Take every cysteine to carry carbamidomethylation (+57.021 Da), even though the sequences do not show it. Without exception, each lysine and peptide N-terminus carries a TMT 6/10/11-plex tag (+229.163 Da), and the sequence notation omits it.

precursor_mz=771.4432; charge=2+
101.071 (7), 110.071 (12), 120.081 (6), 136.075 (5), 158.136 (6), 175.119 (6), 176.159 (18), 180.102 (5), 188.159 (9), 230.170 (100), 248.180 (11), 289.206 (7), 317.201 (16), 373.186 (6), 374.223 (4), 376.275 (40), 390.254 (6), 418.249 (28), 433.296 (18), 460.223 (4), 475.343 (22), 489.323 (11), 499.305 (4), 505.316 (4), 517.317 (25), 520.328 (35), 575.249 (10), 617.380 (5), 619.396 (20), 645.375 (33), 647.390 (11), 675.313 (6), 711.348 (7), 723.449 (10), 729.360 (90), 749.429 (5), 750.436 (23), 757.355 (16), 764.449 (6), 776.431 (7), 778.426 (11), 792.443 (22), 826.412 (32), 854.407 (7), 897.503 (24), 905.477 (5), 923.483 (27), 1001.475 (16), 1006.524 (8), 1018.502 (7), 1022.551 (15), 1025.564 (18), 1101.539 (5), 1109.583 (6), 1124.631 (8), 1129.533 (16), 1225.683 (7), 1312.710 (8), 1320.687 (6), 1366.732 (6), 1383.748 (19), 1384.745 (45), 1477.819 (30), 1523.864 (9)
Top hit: STVQFMVSGK
Match probability: 99%
Mass error: +1.9 ppm
Intensity explained: 51%
Backbone bonds with an ion: 9 of 9
From protein: EGF-like domain-containing protein (NEMVEDRAFT_v1g213913, A7SKZ9)
Order not shown by the fragments: none
Labelled peaks:
101.071 → Q immonium
120.081 → F immonium
230.170 → cleaved tag
289.206 → a1
317.201 → b1
376.275 → y1
390.254 → a2
418.249 → b2
433.296 → y2
489.323 → a3
499.305 → b3-H2O
517.317 → b3
520.328 → y3
617.380 → a4
619.396 → y4
645.375 → b4
750.436 → y5
764.449 → a5
792.443 → b5
897.503 → y6
905.477 → b6-H2O
923.483 → b6
1022.551 → b7
1025.564 → y7
1109.583 → b8
1124.631 → y8
1225.683 → y9

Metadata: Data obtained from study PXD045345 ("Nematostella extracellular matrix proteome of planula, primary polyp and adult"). The sample analysed here came from Nematostella vectensis. Conditions of this sample: material: decellularized mesoglea (extracellular matrix). Enzyme: trypsin. Analysis was carried out on Q Exactive.